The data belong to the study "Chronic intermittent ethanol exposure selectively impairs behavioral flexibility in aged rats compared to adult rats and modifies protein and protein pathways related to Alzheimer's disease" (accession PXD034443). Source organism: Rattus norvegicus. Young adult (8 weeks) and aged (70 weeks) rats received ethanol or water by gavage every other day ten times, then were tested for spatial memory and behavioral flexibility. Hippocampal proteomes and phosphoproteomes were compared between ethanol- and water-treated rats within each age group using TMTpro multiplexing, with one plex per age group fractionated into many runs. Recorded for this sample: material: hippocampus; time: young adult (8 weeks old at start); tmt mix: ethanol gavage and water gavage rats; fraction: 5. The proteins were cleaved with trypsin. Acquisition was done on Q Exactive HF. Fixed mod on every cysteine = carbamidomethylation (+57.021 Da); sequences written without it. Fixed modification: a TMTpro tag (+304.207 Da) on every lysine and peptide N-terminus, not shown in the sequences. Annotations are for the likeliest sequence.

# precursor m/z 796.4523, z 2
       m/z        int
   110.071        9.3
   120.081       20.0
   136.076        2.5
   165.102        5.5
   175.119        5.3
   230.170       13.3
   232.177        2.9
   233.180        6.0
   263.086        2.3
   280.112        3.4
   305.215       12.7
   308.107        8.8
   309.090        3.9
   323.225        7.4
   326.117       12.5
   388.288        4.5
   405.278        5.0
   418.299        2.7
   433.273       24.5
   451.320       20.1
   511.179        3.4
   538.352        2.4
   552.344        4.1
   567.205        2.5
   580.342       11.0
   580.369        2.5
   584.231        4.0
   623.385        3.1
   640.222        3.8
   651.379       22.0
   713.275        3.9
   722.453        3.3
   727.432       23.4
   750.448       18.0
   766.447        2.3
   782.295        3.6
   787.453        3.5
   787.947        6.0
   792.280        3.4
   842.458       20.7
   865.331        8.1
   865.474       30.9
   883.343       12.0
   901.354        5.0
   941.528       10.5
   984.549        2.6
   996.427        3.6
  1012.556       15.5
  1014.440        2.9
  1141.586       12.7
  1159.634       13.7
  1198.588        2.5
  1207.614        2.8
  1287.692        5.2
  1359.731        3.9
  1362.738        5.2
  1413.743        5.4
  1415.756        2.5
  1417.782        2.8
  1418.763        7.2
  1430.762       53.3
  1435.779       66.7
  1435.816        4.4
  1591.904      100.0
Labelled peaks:
y(1) +K 451.320
y(2) +E 580.369
y(3) +F 727.432
y(4) +D 842.458
y(5) +V 941.528
y(7) +FA 1159.634
b(1) +Q 433.273
b(2) +F 580.342
b(3) +A 651.379
b(4) +V 750.448
b(5) +D 865.474
b(7) +FE 1141.586
a(1) 405.278
a(2) 552.344
a(3) 623.385
a(4) 722.453
precursor-H2O++ 787.453
precursor-NH3++ 787.947
precursor 1591.904
Imm-F 120.081
intact tag 305.215
Candidates: {"QFAVDFEK": 0.99}
Molecular formula: C62[13C]14H116N12[15N]4O20; Calculated mass: 1590.8903 Da; Share of listed intensity explained: 53%; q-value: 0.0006; Measured neutral mass: 1590.890 Da; Peptide ends: one end was not made by the enzyme; Residues the ladder does not order: none